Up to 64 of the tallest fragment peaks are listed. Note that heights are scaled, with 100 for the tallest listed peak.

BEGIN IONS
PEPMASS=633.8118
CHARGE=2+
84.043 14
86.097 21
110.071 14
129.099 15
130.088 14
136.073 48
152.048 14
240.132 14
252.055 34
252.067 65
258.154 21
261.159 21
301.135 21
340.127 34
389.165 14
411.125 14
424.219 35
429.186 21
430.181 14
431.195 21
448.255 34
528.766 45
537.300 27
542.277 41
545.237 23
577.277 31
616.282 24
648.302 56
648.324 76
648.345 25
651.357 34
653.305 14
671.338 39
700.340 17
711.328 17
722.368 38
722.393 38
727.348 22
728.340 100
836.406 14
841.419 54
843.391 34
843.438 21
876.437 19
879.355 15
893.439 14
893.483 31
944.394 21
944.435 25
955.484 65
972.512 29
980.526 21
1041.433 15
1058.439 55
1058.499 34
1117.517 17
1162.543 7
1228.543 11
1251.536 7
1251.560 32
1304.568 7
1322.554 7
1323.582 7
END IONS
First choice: (-17.03)-QVYGNANLYNK
Chance of being right: 99%
Molecular formula: C57H83N15O18
Explained intensity: 24%
Backbone bonds with an ion: 8 of 10
From protein: Potassium binding protein Kbp (kbp, P0ADE6)
Residues: 113-123
Species: Escherichia coli
Peak annotations:
mz,ion
261.159,y2
424.219,y3
537.300,y4
651.357,y5
722.393,y6
893.439,y8
528.766,y9²⁺
431.195,b4
545.237,b5
616.282,b6
843.391,b8
130.088,y1-NH3
876.437,y8-NH3
86.097,immonium L/I
136.073,immonium Y

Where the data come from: Organism of origin: Escherichia coli. Conditions of this sample: extract: phosphopeptide enrichment. Protein cleavage by trypsin. MS/MS acquired on TripleTOF 5600.